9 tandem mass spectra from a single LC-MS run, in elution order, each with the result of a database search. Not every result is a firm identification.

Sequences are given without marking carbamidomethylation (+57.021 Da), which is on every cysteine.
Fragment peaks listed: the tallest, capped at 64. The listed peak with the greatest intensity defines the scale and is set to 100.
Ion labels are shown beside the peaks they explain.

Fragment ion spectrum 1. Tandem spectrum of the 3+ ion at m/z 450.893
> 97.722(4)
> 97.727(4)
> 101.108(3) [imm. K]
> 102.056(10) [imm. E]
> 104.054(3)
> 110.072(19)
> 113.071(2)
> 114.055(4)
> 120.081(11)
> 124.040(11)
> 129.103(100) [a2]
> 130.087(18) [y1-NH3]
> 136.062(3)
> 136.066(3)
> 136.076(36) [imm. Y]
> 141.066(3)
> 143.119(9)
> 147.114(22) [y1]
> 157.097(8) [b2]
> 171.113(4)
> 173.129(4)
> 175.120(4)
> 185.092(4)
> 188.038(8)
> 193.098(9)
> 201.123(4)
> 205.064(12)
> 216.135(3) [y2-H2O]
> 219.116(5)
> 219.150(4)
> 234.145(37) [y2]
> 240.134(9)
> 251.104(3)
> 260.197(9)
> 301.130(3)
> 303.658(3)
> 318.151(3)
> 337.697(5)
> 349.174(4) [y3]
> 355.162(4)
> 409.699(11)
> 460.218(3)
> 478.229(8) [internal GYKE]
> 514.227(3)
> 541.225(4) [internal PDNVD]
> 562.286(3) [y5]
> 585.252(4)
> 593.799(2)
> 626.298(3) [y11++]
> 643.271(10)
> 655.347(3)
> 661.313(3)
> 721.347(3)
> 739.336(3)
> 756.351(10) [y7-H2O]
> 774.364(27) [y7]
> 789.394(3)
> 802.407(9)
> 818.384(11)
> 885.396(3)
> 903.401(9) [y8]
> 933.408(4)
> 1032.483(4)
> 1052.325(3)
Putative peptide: VGYKEPDNVDSK
How sure: near certain, 99%
Could also be: n/a
Bond coverage: 8 of 11
From protein: DUF4604 domain-containing protein (NEMVEDRAFT_v1g207809, A7S707)

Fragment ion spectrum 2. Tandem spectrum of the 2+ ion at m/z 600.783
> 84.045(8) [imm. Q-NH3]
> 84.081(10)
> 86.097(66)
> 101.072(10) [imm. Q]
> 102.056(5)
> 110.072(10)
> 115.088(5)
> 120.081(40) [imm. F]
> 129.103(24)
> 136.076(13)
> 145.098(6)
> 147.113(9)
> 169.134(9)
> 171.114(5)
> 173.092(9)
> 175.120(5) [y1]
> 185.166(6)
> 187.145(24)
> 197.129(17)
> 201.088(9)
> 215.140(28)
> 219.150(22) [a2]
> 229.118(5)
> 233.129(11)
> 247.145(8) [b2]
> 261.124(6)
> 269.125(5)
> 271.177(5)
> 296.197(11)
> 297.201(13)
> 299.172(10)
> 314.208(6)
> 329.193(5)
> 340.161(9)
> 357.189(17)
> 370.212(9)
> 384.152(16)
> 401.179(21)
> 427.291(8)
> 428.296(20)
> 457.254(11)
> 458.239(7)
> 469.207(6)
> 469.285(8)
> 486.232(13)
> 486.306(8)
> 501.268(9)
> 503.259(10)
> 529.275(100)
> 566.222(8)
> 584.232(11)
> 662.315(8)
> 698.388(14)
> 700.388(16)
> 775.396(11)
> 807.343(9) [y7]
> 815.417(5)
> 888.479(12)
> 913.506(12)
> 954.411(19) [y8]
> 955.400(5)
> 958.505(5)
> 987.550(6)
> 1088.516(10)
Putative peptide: FVFGQNMSDR
How sure: toss-up, 45%
Could also be: n/a
Likely interfering peptide: TLVLLDNANTK (2+, m/z 601.35): y1 147.113, b2 215.140, b3 314.208, b4 427.291, y6 662.315, y7 775.396, y8 888.479, y9 987.550

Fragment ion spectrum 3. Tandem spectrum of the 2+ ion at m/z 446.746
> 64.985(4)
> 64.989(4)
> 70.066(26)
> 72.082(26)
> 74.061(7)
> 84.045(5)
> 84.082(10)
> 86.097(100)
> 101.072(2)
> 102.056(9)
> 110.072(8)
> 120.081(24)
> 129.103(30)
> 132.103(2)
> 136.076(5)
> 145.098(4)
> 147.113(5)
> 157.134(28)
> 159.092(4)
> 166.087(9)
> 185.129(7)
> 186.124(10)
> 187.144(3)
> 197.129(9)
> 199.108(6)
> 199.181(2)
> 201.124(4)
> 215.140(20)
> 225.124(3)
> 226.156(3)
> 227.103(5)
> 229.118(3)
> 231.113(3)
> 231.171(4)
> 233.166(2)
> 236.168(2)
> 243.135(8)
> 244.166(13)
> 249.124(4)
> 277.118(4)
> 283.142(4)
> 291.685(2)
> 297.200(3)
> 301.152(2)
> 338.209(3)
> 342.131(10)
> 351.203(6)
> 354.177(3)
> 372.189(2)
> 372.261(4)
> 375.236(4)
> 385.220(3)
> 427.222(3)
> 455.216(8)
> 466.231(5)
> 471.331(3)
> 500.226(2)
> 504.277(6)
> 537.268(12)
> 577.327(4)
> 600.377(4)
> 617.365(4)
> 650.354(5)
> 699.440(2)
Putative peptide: unknown

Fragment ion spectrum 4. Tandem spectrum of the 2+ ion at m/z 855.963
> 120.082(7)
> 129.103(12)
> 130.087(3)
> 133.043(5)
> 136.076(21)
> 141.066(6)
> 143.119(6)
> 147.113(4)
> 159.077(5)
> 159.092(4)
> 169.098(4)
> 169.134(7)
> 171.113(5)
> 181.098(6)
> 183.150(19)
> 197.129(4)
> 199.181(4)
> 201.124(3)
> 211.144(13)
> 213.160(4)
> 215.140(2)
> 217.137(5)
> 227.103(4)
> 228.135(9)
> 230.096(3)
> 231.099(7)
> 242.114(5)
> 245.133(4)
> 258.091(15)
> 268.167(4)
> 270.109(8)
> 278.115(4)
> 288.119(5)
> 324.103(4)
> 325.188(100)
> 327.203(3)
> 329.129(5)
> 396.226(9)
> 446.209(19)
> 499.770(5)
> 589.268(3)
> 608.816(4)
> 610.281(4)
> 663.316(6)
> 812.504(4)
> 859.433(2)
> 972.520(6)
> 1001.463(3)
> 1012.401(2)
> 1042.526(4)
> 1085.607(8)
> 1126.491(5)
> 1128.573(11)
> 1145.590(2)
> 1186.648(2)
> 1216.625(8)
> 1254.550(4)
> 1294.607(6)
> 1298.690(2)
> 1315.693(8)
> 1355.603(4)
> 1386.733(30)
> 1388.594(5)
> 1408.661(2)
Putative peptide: unknown

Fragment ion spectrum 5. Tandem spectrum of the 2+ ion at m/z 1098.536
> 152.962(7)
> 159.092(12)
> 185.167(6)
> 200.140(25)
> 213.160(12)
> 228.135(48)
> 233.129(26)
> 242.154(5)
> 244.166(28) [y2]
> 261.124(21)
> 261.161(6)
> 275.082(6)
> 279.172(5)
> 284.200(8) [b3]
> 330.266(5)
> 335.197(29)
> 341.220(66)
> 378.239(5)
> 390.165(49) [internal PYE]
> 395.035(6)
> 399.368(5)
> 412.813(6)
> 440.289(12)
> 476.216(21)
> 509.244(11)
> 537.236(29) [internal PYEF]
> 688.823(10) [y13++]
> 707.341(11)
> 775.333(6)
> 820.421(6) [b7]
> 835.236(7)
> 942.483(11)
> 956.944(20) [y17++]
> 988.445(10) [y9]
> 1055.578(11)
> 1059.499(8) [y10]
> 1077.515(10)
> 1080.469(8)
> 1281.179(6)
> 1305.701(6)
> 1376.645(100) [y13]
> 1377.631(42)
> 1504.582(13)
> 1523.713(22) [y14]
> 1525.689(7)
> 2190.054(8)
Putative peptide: LGIPYEFPGYAGEAEETQPK
How sure: very likely, 90%
Could also be: n/a
Bond coverage: 6 of 19
From protein: RRM domain-containing protein (NEMVEDRAFT_v1g181320, A7RRY1)

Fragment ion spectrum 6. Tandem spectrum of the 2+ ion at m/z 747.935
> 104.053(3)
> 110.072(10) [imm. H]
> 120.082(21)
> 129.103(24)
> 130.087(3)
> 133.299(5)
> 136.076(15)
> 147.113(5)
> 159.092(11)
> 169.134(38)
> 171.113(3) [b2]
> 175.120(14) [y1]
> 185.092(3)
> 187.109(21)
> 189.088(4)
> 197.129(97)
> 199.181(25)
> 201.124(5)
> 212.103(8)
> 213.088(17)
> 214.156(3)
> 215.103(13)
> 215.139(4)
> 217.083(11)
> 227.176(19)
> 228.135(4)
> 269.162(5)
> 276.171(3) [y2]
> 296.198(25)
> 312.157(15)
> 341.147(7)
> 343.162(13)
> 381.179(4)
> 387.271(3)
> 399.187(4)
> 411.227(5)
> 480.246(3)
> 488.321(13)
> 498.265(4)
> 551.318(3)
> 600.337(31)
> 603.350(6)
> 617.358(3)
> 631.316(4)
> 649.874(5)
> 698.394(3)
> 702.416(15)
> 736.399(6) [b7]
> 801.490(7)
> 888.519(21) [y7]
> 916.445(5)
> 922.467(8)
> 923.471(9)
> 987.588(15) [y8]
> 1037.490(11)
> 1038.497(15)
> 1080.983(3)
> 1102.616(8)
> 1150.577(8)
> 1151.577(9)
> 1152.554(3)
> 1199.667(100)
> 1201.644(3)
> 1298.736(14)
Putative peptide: LGHLSVEEIKITR
How sure: long shot, 30%
Could also be: n/a

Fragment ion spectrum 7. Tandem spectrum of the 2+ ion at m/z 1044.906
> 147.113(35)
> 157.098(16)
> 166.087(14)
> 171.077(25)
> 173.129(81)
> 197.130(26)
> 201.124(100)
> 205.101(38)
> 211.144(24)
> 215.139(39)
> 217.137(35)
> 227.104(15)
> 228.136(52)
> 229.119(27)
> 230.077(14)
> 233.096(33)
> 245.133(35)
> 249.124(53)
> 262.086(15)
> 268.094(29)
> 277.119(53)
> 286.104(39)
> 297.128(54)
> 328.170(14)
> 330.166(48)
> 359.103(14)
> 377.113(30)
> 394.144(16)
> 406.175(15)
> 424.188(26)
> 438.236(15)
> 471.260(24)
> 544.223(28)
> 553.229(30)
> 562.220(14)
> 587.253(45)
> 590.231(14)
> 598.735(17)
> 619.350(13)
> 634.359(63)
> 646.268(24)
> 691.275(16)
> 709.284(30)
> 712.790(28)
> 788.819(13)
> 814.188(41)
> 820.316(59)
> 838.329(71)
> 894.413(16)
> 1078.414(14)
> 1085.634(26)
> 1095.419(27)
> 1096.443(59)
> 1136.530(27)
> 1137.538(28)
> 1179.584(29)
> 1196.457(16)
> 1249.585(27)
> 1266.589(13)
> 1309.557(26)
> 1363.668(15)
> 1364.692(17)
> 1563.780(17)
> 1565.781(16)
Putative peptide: no peptide assigned

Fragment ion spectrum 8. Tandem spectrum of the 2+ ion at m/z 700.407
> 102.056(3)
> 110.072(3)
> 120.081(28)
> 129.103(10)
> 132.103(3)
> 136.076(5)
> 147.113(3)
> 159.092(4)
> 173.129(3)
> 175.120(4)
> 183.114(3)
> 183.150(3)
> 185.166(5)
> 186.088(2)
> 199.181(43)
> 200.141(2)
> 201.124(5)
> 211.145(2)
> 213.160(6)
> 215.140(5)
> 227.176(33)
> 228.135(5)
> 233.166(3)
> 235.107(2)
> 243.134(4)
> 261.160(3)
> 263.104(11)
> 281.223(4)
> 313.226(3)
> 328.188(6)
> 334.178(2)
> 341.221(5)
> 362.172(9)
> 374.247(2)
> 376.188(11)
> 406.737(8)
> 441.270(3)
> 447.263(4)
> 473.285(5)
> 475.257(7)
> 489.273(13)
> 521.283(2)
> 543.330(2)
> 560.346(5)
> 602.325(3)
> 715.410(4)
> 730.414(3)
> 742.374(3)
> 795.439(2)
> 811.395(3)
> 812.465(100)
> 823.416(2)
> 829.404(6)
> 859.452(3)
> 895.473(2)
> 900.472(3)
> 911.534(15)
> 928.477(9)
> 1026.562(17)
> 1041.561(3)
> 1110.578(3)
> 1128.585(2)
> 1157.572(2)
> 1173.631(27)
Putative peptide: not identified

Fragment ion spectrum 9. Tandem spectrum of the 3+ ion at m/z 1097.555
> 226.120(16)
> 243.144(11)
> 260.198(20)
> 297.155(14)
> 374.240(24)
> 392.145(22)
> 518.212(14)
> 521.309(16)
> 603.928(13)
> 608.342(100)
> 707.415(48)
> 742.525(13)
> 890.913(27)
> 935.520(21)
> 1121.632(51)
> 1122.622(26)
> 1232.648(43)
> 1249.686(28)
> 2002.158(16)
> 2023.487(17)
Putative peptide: not identified

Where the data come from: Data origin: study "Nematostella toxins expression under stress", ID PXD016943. The sample derives from Nematostella vectensis. The study asks how abiotic stress affects venom (toxin) production in the sea anemone Nematostella vectensis from populations along a latitudinal cline. For proteomics, female polyps from a Massachusetts and a North Carolina population were exposed to a combined stress (heat, salinity, UV) or kept at control conditions, and their proteomes were compared by label-free quantification, with control and stress samples run in pairs and technical triplicates. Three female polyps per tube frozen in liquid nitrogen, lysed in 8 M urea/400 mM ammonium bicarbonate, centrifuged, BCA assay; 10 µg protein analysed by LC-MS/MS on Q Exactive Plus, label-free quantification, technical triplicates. Sample conditions: material: whole polyps (3 females pooled); strain: North Carolina population; treatment: control (20 °C, normal conditions). The peptides come from proteins digested with trypsin. Ion dissociation was performed by HCD.